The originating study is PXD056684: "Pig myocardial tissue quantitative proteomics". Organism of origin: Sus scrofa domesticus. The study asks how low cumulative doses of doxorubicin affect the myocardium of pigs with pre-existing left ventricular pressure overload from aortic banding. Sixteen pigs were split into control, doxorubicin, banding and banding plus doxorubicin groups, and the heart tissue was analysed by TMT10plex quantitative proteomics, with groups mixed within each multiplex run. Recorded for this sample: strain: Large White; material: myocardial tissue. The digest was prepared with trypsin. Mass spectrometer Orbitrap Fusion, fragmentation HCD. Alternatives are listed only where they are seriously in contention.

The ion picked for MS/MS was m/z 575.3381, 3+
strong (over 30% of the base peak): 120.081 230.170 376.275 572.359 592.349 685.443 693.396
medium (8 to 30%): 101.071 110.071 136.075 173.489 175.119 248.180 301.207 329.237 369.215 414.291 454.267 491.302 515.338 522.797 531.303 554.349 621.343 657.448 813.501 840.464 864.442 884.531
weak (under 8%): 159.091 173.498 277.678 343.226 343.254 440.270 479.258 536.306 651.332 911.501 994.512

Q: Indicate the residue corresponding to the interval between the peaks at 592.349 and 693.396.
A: Between the peaks lies a gap of 101.047, matching threonine (T), for which the residue mass is 101.048.

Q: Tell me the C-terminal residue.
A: Lysine, K.

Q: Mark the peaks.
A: 572.359 (b4), 376.275 (y1), 230.170 (cleaved tag), 685.443 (b5), 120.081 (Imm-F), 592.349 (y3), 693.396 (y4), 813.501 (b6), 491.302 (y2), 884.531 (b7), 657.448 (a5), 554.349 (b4-H2O), 515.338 (b3), 414.291 (b2), 101.071 (Imm-Q), 301.207 (b1), 840.464 (y5), 911.501 (y6)

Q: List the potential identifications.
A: [+229.1629]-AITGIQAFTTDK[+229.1629]
Match probability: 99%

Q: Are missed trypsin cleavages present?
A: None were missed.

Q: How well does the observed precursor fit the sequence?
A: theoretical_mz=575.3380; error=+0.2 ppm.

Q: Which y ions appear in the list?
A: y1, y2, y3, y4, y5 and y6.